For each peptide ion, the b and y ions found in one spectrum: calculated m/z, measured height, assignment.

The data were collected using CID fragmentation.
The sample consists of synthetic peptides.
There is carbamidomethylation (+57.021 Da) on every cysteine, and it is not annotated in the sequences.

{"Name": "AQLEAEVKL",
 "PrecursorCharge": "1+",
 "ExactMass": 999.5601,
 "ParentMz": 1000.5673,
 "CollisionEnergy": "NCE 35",
 "mz": [313.187,359.265,442.230,488.308,513.267,559.345,642.309,688.388,741.378,801.472,869.473,929.530],
 "relInt": [4,8,15,8,14,26,75,11,100,17,9,1],
 "label": ["b(3)","y(3)","b(4)","y(4)","b(5)","y(5)","b(6)","y(6)","b(7)","y(7)","b(8)","y(8)"]}

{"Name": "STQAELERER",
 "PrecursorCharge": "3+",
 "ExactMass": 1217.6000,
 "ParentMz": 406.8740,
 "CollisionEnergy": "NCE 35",
 "mz": [175.119,189.087,230.635,295.156,304.162,317.146,351.698,388.183,416.220,451.738,458.230,460.263,515.767,522.751,566.291,589.305,630.309,702.389,759.352],
 "relInt": [1,19,1,1,1,1,6,3,5,43,1,1,100,1,5,1,1,1,1],
 "label": ["y(1)","b(2)","y(3)^2","y(4)^2","y(2)","b(3)","y(5)^2","b(4)","y(6)^2","y(7)^2","b(8)^2","y(3)","y(8)^2","b(9)^2","y(9)^2","y(4)","b(6)","y(5)","b(7)"]}

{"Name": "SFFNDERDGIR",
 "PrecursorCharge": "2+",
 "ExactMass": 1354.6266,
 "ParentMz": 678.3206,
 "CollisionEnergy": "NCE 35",
 "mz": [235.108,288.203,308.680,345.224,373.201,382.176,430.715,460.251,487.736,496.219,506.212,561.270,591.265,611.246,616.353,634.805,740.289,745.395,860.422,896.390,974.465,1011.417,1068.438,1121.533,1181.522,1268.602],
 "relInt": [4,1,7,61,28,1,3,7,2,1,1,8,1,6,6,2,1,13,1,4,1,100,3,1,14,1],
 "label": ["b(2)","y(2)","y(5)^2","y(3)","y(6)^2","b(3)","y(7)^2","y(4)","y(8)^2","b(4)","b(8)^2","y(9)^2","b(10)^2","b(5)","y(5)","y(10)^2","b(6)","y(6)","y(7)","b(7)","y(8)","b(8)","b(9)","y(9)","b(10)","y(10)"]}

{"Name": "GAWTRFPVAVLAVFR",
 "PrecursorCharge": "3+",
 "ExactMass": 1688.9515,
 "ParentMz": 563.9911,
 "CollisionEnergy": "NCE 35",
 "mz": [175.119,211.132,286.651,303.192,315.145,322.187,352.726,360.185,388.245,416.193,421.256,437.779,458.245,486.305,492.293,493.764,543.298,572.294,599.840,605.377,635.359,637.890,684.893,704.445,719.362,758.427,775.482,781.454,816.415,816.972,874.551,915.484,971.604,986.521,1085.589,1198.673],
 "relInt": [4,3,3,6,4,16,7,3,6,5,44,4,20,21,83,45,100,5,55,37,28,6,11,12,10,5,19,17,5,5,3,12,2,5,6,1],
 "label": ["y(1)","y(3)^2","b(5)^2","y(5)^2","b(3)","y(2)","y(6)^2","b(6)^2","y(7)^2","b(4)","y(3)","y(8)^2","b(8)^2","y(9)^2","y(4)","b(9)^2","b(10)^2","b(5)","b(11)^2","y(5)","b(12)^2","y(11)^2","b(13)^2","y(6)","b(6)","b(14)^2","y(7)","y(13)^2","b(7)","y(14)^2","y(8)","b(8)","y(9)","b(9)","b(10)","b(11)"]}

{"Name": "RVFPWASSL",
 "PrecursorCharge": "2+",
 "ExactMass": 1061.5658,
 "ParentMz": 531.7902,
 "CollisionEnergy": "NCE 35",
 "mz": [219.134,250.653,256.177,306.166,343.692,377.203,379.211,403.245,422.727,466.243,500.298,563.282,660.335,686.377,757.414,807.404,844.446,931.478],
 "relInt": [46,1,6,46,1,14,28,100,19,46,13,4,92,36,97,6,83,41],
 "label": ["y(2)","b(4)^2","b(2)","y(3)","b(5)^2","y(4)","b(6)^2","b(3)","b(7)^2","b(8)^2","b(4)","y(5)","y(6)","b(5)","b(6)","y(7)","b(7)","b(8)"]}

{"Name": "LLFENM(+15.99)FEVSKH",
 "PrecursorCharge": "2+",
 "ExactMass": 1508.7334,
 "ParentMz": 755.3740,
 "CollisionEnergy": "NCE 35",
 "mz": [227.175,284.172,371.204,374.244,447.213,470.272,503.286,504.234,568.756,599.315,617.329,642.290,677.839,698.832,746.383,764.365,893.419,911.433,1007.461,1040.476,1136.504,1139.544,1226.576,1283.573,1354.671],
 "relInt": [4,2,11,4,1,12,6,10,5,4,1,100,8,20,44,1,5,4,27,9,17,18,5,11,17],
 "label": ["b(2)","y(2)","y(3)","b(3)","y(7)^2","y(4)","b(4)","y(8)^2","y(9)^2","y(5)","b(5)","y(10)^2","b(11)^2","y(11)^2","y(6)","b(6)","y(7)","b(7)","y(8)","b(8)","y(9)","b(9)","b(10)","y(10)","b(11)"]}

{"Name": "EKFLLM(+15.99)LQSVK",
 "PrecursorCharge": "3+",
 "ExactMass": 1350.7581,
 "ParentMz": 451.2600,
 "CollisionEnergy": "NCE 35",
 "mz": [147.113,167.110,203.110,231.140,246.181,258.145,287.682,316.194,333.213,361.199,389.712,405.213,417.741,446.254,461.272,474.283,510.283,518.297,547.818,553.799,574.356,603.334,611.865,631.381,721.391,778.417,834.475,891.501,947.559,1019.559],
 "relInt": [9,1,1,2,4,1,13,2,28,82,5,1,17,2,32,3,1,1,9,3,100,1,3,1,47,1,1,1,1,1],
 "label": ["y(1)","y(3)^2","b(3)^2","y(4)^2","y(2)","b(2)","y(5)^2","b(5)^2","y(3)","y(6)^2","b(6)^2","b(3)","y(7)^2","b(7)^2","y(4)","y(8)^2","b(8)^2","b(4)","y(9)^2","b(9)^2","y(5)","b(10)^2","y(10)^2","b(5)","y(6)","b(6)","y(7)","b(7)","y(8)","b(8)"]}

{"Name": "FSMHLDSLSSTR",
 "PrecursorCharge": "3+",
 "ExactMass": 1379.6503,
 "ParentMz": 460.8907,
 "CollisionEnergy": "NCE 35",
 "mz": [175.119,182.103,225.619,235.108,252.107,276.167,282.161,308.649,325.677,363.199,366.148,366.163,383.190,409.679,439.733,450.231,466.221,503.207,508.262,509.737,553.253,563.315,573.782,603.777,616.291,617.298,650.347,731.318,765.374,818.350,878.458,931.434,1018.466],
 "relInt": [1,1,9,5,1,6,3,3,1,30,9,9,1,4,7,100,2,4,2,10,1,4,13,1,1,21,4,6,2,12,1,5,1],
 "label": ["y(1)","y(3)^2","y(4)^2","b(2)","b(4)^2","y(2)","y(5)^2","b(5)^2","y(6)^2","y(3)","b(3)","b(6)^2","y(7)^2","b(7)^2","y(8)^2","y(4)","b(8)^2","b(4)","y(9)^2","b(9)^2","b(10)^2","y(5)","y(10)^2","b(11)^2","b(5)","y(11)^2","y(6)","b(6)","y(7)","b(7)","y(8)","b(8)","b(9)"]}

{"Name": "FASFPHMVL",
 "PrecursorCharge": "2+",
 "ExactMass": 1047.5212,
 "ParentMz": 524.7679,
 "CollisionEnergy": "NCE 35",
 "mz": [219.113,231.170,250.138,306.145,344.166,362.211,372.199,409.686,415.715,451.234,453.213,459.221,499.270,550.266,596.323,687.325,743.391,818.365,830.423,901.460,917.434],
 "relInt": [37,6,1,12,1,1,1,6,8,12,5,54,4,1,40,3,18,6,100,6,17],
 "label": ["b(2)","y(2)","y(4)^2","b(3)","b(6)^2","y(3)","y(6)^2","b(7)^2","y(7)^2","y(8)^2","b(4)","b(8)^2","y(4)","b(5)","y(5)","b(6)","y(6)","b(7)","y(7)","y(8)","b(8)"]}

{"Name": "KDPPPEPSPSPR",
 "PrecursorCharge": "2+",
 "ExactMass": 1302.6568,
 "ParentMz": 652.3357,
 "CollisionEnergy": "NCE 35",
 "mz": [244.129,272.172,320.674,341.182,359.204,381.195,385.196,424.711,433.722,438.235,456.257,473.237,482.248,530.775,535.287,543.289,565.280,588.288,640.341,664.330,761.383,769.384,848.415,866.437,945.468,963.489,1032.500,1060.542,1129.552,1175.569],
 "relInt": [2,1,1,1,1,1,1,1,2,1,1,1,11,100,1,1,1,8,6,1,1,1,1,3,1,3,1,11,1,2],
 "label": ["b(2)","y(2)","y(6)^2","b(3)","y(3)","b(7)^2","y(7)^2","b(8)^2","y(8)^2","b(4)","y(4)","b(9)^2","y(9)^2","y(10)^2","b(5)","y(5)","b(11)^2","y(11)^2","y(6)","b(6)","b(7)","y(7)","b(8)","y(8)","b(9)","y(9)","b(10)","y(10)","b(11)","y(11)"]}

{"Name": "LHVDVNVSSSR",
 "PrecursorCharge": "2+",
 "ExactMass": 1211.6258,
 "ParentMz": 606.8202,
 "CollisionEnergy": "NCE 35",
 "mz": [175.119,251.150,262.151,268.145,282.661,339.682,350.219,374.701,389.216,432.732,436.215,465.246,476.248,481.749,519.764,535.283,564.314,649.326,678.357,748.395,777.425,863.422,864.457,951.489,962.490,1038.521,1099.549],
 "relInt": [1,59,1,1,1,1,31,1,1,1,12,9,1,1,1,6,13,22,4,18,10,74,23,1,100,1,1],
 "label": ["y(1)","b(2)","y(2)","y(5)^2","b(5)^2","b(6)^2","b(3)","y(7)^2","b(7)^2","b(8)^2","y(4)","b(4)","b(9)^2","y(9)^2","b(10)^2","y(5)","b(5)","y(6)","b(6)","y(7)","b(7)","y(8)","b(8)","b(9)","y(9)","b(10)","y(10)"]}

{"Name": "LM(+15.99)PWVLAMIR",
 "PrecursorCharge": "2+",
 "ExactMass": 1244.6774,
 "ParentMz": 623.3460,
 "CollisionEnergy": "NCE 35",
 "mz": [175.119,261.127,288.203,302.186,358.180,419.243,444.760,490.281,493.286,544.259,566.804,603.365,643.327,702.433,756.411,827.448,888.512,958.489,985.565,1071.573],
 "relInt": [1,15,1,1,1,2,1,2,26,2,2,6,2,4,2,2,1,1,100,1],
 "label": ["y(1)","b(2)","y(2)","y(5)^2","b(3)","y(3)","y(7)^2","y(4)","y(8)^2","b(4)","y(9)^2","y(5)","b(5)","y(6)","b(6)","b(7)","y(7)","b(8)","y(8)","b(9)"]}